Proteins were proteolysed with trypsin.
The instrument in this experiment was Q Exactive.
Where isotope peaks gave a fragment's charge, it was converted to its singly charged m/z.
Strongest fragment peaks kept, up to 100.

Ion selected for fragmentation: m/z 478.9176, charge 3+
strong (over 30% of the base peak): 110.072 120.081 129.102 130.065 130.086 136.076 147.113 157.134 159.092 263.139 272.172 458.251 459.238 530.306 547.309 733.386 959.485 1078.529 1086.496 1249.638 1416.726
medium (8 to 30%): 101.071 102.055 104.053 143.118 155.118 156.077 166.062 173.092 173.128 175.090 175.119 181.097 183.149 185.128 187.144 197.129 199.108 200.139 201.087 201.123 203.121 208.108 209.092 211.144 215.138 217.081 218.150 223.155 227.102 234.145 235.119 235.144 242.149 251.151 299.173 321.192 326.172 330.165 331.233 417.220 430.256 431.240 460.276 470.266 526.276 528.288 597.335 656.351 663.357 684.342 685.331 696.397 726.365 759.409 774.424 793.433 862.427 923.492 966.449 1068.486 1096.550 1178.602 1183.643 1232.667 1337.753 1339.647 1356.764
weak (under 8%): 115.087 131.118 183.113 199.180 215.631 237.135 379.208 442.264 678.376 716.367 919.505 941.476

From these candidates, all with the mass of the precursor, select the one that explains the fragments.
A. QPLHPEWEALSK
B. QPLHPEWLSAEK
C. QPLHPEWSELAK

C. Count the b and y ions that match: 7 for A, 6 for B and 9 for C.

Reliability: secure
Marked peaks: y1 +K = 147.113 | y2 +A = 218.150 | y3 +L = 331.233 | y4 +E = 460.276 | y5 +S = 547.309 | y6 +W = 733.386 | y7 +E = 862.427 | y8 +P = 959.485 | y9 +H = 1096.550 | y1-H2O = 129.102 | y1-NH3 = 130.086 | y2-H2O = 200.139 | y2-NH3 = 201.123 | y4-H2O = 442.264 | y6-NH3 = 716.367 | y8-H2O = 941.476 | y9-H2O = 1078.529 | b2-H2O = 208.108 | b2-NH3 = 209.092 | b3-H2O = 321.192 | b4-H2O = 458.251 | b4-NH3 = 459.238 | b6-H2O = 684.342 | b6-NH3 = 685.331 | b9-H2O = 1086.496 | a1 = 101.071 | internal-SEL = 330.165 | Imm-E = 102.055 | Imm-H = 110.072 | Imm-W = 159.092